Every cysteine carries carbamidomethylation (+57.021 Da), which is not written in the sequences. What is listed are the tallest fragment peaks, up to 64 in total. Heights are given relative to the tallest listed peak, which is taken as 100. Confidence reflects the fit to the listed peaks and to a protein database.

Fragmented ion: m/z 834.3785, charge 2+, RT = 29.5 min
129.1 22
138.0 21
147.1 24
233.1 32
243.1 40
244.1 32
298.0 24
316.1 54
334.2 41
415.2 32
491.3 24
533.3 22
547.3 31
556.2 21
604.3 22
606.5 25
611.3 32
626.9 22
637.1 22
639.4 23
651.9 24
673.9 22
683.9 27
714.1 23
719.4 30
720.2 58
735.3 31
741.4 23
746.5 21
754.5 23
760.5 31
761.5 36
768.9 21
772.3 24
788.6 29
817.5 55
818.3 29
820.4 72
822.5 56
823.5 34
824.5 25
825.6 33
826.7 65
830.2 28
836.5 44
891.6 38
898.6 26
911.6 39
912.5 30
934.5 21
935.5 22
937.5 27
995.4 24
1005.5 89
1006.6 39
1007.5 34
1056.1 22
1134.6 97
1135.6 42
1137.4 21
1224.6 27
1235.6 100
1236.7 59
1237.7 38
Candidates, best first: unidentified

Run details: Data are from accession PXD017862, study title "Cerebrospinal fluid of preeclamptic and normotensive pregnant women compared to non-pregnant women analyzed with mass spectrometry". The sample was sourced from Homo sapiens. Experimental condition: material: cerebrospinal fluid. The enzyme used for digestion was trypsin. Spectra were acquired by HCD fragmentation; the instrument was Orbitrap Fusion Lumos. MS2 resolution: low (0.5 m/z tolerance).